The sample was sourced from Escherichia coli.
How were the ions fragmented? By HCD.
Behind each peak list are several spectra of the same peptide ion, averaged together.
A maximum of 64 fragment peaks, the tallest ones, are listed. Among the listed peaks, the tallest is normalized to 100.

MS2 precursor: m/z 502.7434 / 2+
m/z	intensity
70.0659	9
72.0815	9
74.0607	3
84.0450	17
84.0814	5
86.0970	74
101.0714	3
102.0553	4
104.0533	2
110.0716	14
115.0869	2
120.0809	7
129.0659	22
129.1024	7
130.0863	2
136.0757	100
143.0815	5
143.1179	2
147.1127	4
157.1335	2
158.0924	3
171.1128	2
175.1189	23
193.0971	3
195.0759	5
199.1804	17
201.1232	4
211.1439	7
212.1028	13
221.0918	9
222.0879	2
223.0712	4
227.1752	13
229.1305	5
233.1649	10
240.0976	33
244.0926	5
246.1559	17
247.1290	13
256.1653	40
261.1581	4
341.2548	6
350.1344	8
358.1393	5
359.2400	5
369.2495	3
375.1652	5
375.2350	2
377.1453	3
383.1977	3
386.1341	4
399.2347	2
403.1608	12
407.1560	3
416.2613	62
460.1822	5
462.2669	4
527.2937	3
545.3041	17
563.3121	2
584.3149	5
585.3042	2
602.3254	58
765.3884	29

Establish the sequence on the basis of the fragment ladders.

In neutral form, the 2+ precursor at m/z 502.7434 has a mass of 1003.472 Da.

y ions, from the C-terminus, starting at water plus a proton (19.018):
y1 175.1189: +156.1011 = R
y2 246.1559: +71.0370 = A
y3 359.2400: +113.0841 = L/I
y4 416.2613: +57.0213 = G
y5 545.3041: +129.0428 = E
y6 602.3254: +57.0213 = G
y7 765.3884: +163.0630 = Y
The whole peptide (MH+) lies 239.09 above the last y ion, matching an unresolved gap

b series (read from the N-terminus; start 1.007, a proton):
b 240.0976: +239.0903 = an unresolved gap
b 403.1608: +163.0632 = Y
b 460.1822: +57.0214 = G

So far the sequence reads [239.0903 Da]YGEGLAR, with masses in place of the unread parts. Mass does not tell L from I, so L stands for either.

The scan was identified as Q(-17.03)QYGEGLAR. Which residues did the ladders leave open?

239.0903: Q(-17.03)Q, 239.091 by calculation
Calculated mass 1003.472 Da; observed 1003.472 Da.

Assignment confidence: 99%
Assigned peaks: y1 +R at 175.1189; y2 +A at 246.1559; y3 +L at 359.2400; y4 +G at 416.2613; y5 +E at 545.3041; y6 +G at 602.3254; y7 +Y at 765.3884; y7(2+) at 383.1977; b2 +Q(-17.03)Q at 240.0976; b3 +Y at 403.1608; b4 +G at 460.1822; y1-NH3 at 158.0924; y2-NH3 at 229.1305; y4-NH3 at 399.2347; y5-H2O at 527.2937; y6-H2O at 584.3149; y6-NH3 at 585.3042; b2-H2O at 222.0879; b2-NH3 at 223.0712; b3-NH3 at 386.1341; a1 at 84.0450; a2 at 212.1028; a3 at 375.1652; int GL-CO at 143.1179; int GL at 171.1128; int YG-CO at 193.0971; int YG at 221.0918; int GEG at 244.0926; int YGE at 350.1344; int YGEG at 407.1560; imm L/I at 86.0970; imm Q at 101.0714; imm E at 102.0553; imm Y at 136.0757